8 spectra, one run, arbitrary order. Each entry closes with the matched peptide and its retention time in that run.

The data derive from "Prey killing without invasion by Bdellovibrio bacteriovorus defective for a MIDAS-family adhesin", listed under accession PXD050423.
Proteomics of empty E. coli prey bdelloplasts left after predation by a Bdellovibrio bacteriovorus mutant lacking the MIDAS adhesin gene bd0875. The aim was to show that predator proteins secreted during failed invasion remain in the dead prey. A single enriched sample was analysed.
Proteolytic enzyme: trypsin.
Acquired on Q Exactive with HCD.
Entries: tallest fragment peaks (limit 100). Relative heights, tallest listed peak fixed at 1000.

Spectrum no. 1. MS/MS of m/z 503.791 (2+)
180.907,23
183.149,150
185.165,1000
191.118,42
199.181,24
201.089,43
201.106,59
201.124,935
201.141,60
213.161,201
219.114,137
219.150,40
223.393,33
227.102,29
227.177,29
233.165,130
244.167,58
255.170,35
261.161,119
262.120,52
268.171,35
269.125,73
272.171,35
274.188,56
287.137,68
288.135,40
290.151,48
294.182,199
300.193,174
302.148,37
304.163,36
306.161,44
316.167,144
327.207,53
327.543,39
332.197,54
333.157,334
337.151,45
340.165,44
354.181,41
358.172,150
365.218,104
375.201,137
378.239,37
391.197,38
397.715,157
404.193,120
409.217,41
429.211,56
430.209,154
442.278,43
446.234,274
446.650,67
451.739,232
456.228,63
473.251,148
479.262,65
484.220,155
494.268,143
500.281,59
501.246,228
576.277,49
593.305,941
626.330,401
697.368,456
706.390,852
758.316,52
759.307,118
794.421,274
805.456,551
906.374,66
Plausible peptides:
- VIPAFNAFK (prob. 0.99)
Peak assignments: y_2+ (294.182) | y_3+ (365.218) | y_4+ (479.262) | y_5+ (626.330) | y_6+ (697.368) | y_7+ (794.421) | y_7++ (397.715) | b_2+ (213.161) | a_2+ (185.165) | internal PAF (316.167) | internal AFN (333.157) | internal AFNA (404.193) | internal PAFN (430.209) | internal PAFNA (501.246)
Elution time: 47.8 minutes

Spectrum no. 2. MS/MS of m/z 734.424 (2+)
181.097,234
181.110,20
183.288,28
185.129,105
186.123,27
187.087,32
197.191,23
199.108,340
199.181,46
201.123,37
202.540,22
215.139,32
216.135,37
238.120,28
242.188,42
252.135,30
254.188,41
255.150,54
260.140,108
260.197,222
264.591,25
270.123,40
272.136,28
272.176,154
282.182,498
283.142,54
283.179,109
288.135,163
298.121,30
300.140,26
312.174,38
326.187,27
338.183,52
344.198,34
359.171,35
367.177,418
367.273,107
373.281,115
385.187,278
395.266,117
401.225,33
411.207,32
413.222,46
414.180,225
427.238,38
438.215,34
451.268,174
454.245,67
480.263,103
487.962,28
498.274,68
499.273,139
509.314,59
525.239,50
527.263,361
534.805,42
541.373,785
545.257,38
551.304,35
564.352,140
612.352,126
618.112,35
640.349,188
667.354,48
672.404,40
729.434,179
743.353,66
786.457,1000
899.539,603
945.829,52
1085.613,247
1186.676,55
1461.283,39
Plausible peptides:
- LAPTWLGGMPAIIK (prob. 0.99)
Peak assignments: y_2+ (260.197) | y_3+ (373.281) | y_5+ (541.373) | y_7+ (729.434) | y_8+ (786.457) | y_9+ (899.539) | y_10+ (1085.613) | y_11+ (1186.676) | b_2+ (185.129) | b_3+ (282.182) | y_2-H2O+ (242.188) | y_10-NH3++ (534.805) | b_5-H2O+ (551.304) | a_3+ (254.188) | internal PT-H2O (181.097) | internal PT (199.108) | internal TW-CO (260.140) | internal TW-H2O (270.123) | internal TW (288.135) | internal MPA (300.140) | internal PTW-H2O (367.177) | internal PTW (385.187) | internal PAII (395.266) | internal MPAI (413.222) | internal PTWL (498.274)
Elution time: 91.5 minutes

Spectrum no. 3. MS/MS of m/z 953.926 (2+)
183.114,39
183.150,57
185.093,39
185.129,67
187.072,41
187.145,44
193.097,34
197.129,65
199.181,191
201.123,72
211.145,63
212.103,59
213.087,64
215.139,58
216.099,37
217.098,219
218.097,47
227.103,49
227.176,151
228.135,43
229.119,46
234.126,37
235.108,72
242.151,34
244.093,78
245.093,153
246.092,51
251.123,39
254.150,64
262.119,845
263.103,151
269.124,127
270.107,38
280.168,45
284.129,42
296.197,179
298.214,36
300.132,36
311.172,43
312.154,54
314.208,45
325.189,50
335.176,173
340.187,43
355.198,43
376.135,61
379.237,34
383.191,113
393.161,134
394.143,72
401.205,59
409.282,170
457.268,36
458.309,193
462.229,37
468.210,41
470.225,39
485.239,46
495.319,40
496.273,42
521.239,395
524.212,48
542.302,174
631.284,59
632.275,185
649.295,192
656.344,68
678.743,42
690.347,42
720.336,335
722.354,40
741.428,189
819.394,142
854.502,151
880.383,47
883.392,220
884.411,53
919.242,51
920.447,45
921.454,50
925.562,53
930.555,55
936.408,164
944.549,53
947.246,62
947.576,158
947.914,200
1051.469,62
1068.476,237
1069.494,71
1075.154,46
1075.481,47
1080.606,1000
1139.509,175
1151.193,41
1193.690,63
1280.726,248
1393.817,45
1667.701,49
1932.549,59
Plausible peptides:
- FNMFDLANAYAQGEGMK (prob. 0.99)
Peak assignments: y_3+ (335.176) | y_5+ (521.239) | y_6+ (649.295) | y_7+ (720.336) | y_8+ (883.392) | y_10+ (1068.476) | y_11+ (1139.509) | y_16++ (880.383) | b_2+ (262.119) | b_3+ (393.161) | y_6-H2O+ (631.284) | y_6-NH3+ (632.275) | y_10-NH3+ (1051.469) | b_2-NH3+ (245.093) | b_3-NH3+ (376.135) | b_8-NH3+ (936.408) | a_2+ (234.126) | internal GEG (244.093) | internal MFD (394.143)
Elution time: 102.4 minutes

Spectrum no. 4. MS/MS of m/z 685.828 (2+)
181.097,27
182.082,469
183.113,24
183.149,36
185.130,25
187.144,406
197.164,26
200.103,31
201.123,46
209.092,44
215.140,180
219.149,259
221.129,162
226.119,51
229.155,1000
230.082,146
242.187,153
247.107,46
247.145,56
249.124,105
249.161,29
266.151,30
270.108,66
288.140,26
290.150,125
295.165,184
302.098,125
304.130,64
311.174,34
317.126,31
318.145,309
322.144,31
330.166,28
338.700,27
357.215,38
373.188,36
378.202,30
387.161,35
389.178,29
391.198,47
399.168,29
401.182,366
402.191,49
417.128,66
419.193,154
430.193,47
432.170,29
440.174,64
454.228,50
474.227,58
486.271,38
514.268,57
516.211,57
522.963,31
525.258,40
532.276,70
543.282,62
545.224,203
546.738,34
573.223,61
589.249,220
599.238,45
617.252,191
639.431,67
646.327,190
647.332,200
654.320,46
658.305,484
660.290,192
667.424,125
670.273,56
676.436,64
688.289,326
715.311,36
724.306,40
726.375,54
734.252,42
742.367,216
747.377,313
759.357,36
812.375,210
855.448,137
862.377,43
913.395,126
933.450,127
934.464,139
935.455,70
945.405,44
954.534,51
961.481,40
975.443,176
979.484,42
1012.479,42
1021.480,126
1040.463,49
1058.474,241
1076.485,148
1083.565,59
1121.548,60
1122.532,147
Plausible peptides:
- LKDGEDPGYTLY (prob. 0.99)
Peak assignments: y_1+ (182.082) | y_2+ (295.165) | b_2+ (242.187) | b_3+ (357.215) | b_5+ (543.282) | b_6+ (658.305) | b_8+ (812.375) | b_9+ (975.443) | b_10+ (1076.485) | y_3-H2O+ (378.202) | b_10-H2O+ (1058.474)
Elution time: 32.5 minutes

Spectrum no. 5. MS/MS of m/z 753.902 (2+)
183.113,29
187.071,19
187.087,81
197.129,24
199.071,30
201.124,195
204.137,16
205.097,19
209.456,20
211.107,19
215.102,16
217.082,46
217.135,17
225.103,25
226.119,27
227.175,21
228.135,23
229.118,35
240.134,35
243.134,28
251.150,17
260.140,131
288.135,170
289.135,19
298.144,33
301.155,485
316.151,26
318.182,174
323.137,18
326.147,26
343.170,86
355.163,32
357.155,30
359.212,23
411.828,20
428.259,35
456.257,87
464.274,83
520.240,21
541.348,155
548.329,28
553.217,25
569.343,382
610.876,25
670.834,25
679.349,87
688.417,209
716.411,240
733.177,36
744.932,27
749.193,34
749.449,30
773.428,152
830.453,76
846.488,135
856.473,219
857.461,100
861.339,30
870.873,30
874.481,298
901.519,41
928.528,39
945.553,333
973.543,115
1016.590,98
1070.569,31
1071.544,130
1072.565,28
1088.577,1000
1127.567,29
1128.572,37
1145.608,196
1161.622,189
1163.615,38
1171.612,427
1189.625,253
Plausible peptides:
- RGELLFGTVDTWL (prob. 0.99)
Peak assignments: y_2+ (318.182) | b_3+ (343.170) | b_4+ (456.257) | b_5+ (569.343) | b_6+ (716.411) | b_7+ (773.428) | b_8+ (874.481) | b_9+ (973.543) | b_10+ (1088.577) | b_11+ (1189.625) | b_3-NH3+ (326.147) | b_8-H2O+ (856.473) | b_8-NH3+ (857.461) | b_10-H2O+ (1070.569) | b_10-NH3+ (1071.544) | b_11-H2O+ (1171.612) | b_12-H2O++ (679.349) | a_5+ (541.348) | a_6+ (688.417) | a_8+ (846.488) | a_9+ (945.553) | a_11+ (1161.622) | internal TV-H2O (183.113) | internal GE (187.071) | internal DT-H2O (199.071) | internal TV (201.124) | internal FG (205.097) | internal VD (215.102) | internal DT (217.082) | internal LL (227.175) | internal EL (243.134) | internal TW-CO (260.140) | internal TW (288.135) | internal TVD (316.151)
Elution time: 115.7 minutes

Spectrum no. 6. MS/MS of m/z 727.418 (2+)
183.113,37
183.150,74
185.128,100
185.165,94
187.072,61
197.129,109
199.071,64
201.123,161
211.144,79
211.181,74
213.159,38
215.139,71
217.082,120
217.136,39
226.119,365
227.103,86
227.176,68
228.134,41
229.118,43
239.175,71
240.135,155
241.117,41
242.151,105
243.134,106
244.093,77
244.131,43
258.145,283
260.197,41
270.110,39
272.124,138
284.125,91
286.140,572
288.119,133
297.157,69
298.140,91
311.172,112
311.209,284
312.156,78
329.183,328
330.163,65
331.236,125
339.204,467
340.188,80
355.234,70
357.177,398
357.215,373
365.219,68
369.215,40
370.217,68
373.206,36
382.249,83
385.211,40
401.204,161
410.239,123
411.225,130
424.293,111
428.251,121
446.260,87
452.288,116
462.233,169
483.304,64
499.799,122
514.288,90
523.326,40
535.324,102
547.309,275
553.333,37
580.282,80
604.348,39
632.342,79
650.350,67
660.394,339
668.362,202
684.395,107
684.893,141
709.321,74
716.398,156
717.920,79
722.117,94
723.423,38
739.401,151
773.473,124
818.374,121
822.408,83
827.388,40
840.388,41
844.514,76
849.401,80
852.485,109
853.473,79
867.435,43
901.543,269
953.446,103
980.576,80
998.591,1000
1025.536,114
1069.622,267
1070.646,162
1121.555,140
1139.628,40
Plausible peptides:
- VN(deam)GIAPGAILTDALK (prob. 0.98)
Peak assignments: y_2+ (260.197) | y_3+ (331.236) | y_4+ (446.260) | y_5+ (547.309) | y_6+ (660.394) | y_7+ (773.473) | y_8+ (844.514) | y_9+ (901.543) | y_10+ (998.591) | y_10++ (499.799) | y_11+ (1069.622) | y_11++ (535.324) | b_3+ (272.124) | b_4+ (385.211) | y_4-H2O+ (428.251) | y_10-H2O+ (980.576) | a_3+ (244.131) | a_4+ (357.215) | internal APG (226.119) | internal GIA (242.151) | internal TDA-H2O (270.110) | internal N(deam)GI (286.140) | internal TDA (288.119) | internal APGA (297.157) | internal GIAP (339.204) | internal GAIL (355.234) | internal N(deam)GIA (357.177) | internal LTDA (401.204) | internal PGAIL (452.288) | internal PGAILT (553.333)
Elution time: 81.7 minutes

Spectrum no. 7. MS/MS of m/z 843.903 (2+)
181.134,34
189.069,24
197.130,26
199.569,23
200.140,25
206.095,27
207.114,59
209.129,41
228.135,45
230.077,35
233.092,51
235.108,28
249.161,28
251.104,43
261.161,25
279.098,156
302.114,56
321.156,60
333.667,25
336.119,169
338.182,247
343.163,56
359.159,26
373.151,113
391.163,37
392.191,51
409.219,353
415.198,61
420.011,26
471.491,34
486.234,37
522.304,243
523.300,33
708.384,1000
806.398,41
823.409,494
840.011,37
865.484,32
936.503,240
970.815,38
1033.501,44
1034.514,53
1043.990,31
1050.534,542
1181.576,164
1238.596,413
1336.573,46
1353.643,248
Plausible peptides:
- GLYDGMNLDWLAYR (prob. 0.99)
Peak assignments: y_2+ (338.182) | y_3+ (409.219) | y_4+ (522.304) | y_5+ (708.384) | y_6+ (823.409) | y_7+ (936.503) | y_8+ (1050.534) | y_9+ (1181.576) | y_10+ (1238.596) | y_2-NH3+ (321.156) | y_3-NH3+ (392.191) | y_8-NH3+ (1033.501) | internal GM (189.069) | internal NL-CO (200.140) | internal AY-CO (207.114) | internal NL (228.135) | internal AY (235.108) | internal YD-CO (251.104) | internal YD (279.098) | internal DW (302.114) | internal YDG (336.119) | internal NLD (343.163) | internal LDW (415.198) | internal DWLA (486.234)
Elution time: 108.6 minutes

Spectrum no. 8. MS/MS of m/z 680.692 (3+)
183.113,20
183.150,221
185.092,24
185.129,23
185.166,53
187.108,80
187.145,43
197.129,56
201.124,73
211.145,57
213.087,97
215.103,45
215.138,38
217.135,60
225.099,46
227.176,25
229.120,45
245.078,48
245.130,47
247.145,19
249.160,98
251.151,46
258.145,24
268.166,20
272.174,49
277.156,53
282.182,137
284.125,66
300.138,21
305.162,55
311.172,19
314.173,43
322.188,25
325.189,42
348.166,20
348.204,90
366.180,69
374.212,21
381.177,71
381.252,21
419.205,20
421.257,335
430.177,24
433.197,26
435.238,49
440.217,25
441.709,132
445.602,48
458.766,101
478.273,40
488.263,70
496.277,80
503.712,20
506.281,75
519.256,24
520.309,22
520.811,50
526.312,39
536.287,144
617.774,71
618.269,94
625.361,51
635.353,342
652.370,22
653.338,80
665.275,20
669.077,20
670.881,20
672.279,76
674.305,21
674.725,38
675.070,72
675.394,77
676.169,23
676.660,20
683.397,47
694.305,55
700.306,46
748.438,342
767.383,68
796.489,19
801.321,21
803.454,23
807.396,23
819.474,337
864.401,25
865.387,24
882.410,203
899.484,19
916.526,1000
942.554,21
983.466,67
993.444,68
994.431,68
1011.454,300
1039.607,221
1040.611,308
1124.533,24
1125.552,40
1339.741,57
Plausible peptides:
- PLHSAFNDEIPAIVDVFR (prob. 0.99)
Peak assignments: y_2+ (322.188) | y_3+ (421.257) | y_4+ (536.287) | y_5+ (635.353) | y_6+ (748.438) | y_7+ (819.474) | y_8+ (916.526) | y_8++ (458.766) | b_2+ (211.145) | b_3+ (348.204) | b_4+ (435.238) | b_6+ (653.338) | b_7+ (767.383) | b_8+ (882.410) | b_8++ (441.709) | b_9+ (1011.454) | b_10+ (1124.533) | y_2-NH3+ (305.162) | y_4-NH3+ (519.256) | b_5-H2O+ (488.263) | b_8-H2O+ (864.401) | b_8-NH3+ (865.387) | b_8-NH3++ (433.197) | b_9-H2O+ (993.444) | b_9-NH3+ (994.431) | a_2+ (183.150) | internal AI (185.129) | internal VD-CO (187.108) | internal VD (215.103) | internal HS (225.099) | internal DE (245.078) | internal VF (247.145) | internal LH (251.151) | internal IPA (282.182) | internal VDV (314.173) | internal PAIV (381.252) | internal PAIVD (496.277)
Elution time: 97.0 minutes